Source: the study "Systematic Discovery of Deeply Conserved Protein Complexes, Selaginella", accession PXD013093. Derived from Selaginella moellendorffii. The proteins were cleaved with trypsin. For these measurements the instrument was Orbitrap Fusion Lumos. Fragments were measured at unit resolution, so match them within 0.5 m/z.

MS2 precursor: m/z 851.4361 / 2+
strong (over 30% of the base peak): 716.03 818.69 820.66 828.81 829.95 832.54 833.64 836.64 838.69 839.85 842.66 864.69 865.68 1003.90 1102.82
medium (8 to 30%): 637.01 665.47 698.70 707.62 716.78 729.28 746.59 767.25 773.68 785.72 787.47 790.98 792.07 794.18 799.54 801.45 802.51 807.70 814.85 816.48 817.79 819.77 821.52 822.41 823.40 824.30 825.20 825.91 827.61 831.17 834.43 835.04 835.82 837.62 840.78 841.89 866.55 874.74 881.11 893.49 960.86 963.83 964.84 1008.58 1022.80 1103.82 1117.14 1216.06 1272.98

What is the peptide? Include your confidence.
GVDGTGIVEKEEAGAAAK
Confidence: near certain, 99%

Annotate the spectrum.
  716.03 y15++
  1102.82 y11+
  842.66 p-H2O++
  1003.90 y10+
  828.81 b9+
  1272.98 y13+
  746.59 y8+
  874.74 y9+
  1103.82 y11+ isotope
  1216.06 y12+

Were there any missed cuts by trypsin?
1 (after K10).

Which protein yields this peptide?
CBM20 domain-containing protein (SELMODRAFT_440606, D8RCY0), residues 251 to 268 (other genes whose proteins hold it: 1).